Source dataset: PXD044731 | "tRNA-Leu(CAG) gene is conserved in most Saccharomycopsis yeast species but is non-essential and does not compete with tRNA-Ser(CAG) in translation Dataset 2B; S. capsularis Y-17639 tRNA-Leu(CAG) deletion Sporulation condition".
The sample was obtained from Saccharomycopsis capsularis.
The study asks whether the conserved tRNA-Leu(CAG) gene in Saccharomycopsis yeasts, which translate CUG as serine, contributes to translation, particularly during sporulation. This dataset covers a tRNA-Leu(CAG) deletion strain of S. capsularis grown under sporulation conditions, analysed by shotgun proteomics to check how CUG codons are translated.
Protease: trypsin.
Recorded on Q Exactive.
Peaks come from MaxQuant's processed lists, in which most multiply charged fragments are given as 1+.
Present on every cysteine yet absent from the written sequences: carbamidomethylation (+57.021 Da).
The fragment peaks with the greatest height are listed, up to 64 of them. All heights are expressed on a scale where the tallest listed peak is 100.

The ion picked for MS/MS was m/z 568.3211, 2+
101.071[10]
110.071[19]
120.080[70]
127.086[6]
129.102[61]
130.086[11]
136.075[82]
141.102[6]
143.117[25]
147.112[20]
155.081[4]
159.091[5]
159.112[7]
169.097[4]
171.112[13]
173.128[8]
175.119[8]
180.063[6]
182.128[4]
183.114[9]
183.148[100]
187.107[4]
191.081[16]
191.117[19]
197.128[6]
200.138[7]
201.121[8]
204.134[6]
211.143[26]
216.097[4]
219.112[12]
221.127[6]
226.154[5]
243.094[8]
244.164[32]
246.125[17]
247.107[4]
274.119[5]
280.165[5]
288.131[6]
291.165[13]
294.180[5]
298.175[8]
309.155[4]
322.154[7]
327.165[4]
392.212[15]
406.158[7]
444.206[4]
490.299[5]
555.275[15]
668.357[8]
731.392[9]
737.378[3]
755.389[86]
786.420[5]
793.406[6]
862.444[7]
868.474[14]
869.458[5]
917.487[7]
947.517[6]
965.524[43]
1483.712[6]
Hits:
1. VAPISIYTSGK - confident
Modifications: none | Molecular formula: C52H86N12O16 | Precursor mass error: -0.7 ppm | Intensity explained: 45% | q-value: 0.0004 | Order not shown by the fragments: V1-A2
Fragment ions: y1 +K 147.11 | y2 +G 204.13 | y3 +S 291.17 | y4 +T 392.21 | y5 +Y 555.28 | y6 +I 668.36 | y7 +S 755.39 | y8 +I 868.47 | y9 +P 965.52 | b2 +VA 171.11 | y1-H2O 129.10 | y1-NH3 130.09 | y2-NH3 187.11 | y7-H2O 737.38 | y9-H2O 947.52 | a2 143.12 | internal PIS-H2O 280.17 | internal PIS 298.18 | imm. Y 136.08